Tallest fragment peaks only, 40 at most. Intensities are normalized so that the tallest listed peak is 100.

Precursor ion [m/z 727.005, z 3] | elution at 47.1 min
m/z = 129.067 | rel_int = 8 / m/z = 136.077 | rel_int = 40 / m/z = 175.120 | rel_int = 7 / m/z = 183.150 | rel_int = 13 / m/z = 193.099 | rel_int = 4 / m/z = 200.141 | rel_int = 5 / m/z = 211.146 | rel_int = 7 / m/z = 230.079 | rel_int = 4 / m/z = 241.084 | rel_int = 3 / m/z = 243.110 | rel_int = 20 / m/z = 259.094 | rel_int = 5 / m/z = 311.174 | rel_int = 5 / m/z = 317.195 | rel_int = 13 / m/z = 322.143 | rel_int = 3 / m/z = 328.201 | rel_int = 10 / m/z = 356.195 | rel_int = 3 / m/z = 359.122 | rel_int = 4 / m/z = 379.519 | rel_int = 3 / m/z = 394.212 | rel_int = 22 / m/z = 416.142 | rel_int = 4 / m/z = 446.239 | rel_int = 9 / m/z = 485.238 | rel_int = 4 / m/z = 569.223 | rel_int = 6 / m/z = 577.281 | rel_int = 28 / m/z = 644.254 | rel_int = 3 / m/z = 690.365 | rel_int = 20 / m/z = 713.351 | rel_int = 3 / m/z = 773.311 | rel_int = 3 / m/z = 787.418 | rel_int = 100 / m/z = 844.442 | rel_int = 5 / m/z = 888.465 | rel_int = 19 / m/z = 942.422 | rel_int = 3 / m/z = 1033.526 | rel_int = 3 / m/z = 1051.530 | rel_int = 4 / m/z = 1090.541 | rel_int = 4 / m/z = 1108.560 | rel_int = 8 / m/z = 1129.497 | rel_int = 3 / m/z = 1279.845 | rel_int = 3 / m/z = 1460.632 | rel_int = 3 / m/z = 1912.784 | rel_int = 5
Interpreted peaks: 129.067 = b2+, 136.077 = immonium Y, 175.120 = y1+, 183.150 = internal PL-CO, 211.146 = internal PL, 230.079 = internal ND, 241.084 = internal EE-H2O, 243.110 = b3+, 259.094 = internal EE, 317.195 = y3+, 322.143 = internal GYT, 328.201 = a4+, 356.195 = b4+, 359.122 = internal NDE, 394.212 = y7++, 416.142 = internal NDEG, 446.239 = y4+, 485.238 = b5+, 577.281 = y5+, 690.365 = y6+, 713.351 = b7+, 787.418 = y7+, 888.465 = y8+, 942.422 = b9+, 1033.526 = y9-H2O+, 1051.530 = y9+, 1090.541 = y10-H2O+, 1108.560 = y10+
Assignment: GANIEEVNDEGYTPLMEAAR 50%; else GANLEEVNDEGYTPLMEAAR 50%
Leucine and isoleucine cannot be told apart here.
Precursor neutral mass: 2177.993 Da

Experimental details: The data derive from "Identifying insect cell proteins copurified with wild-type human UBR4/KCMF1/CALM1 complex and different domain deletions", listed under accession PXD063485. The sample derives from Trichoplusia ni. Sample details: strain: High Five cells; material: purified recombinant human UBR4/KCMF1/CALM1 complex with copurified insect proteins; extract: HisTrap affinity and size-exclusion purification. Proteolytic enzyme: trypsin. Which instrument and fragmentation? Orbitrap Exploris 480 and HCD.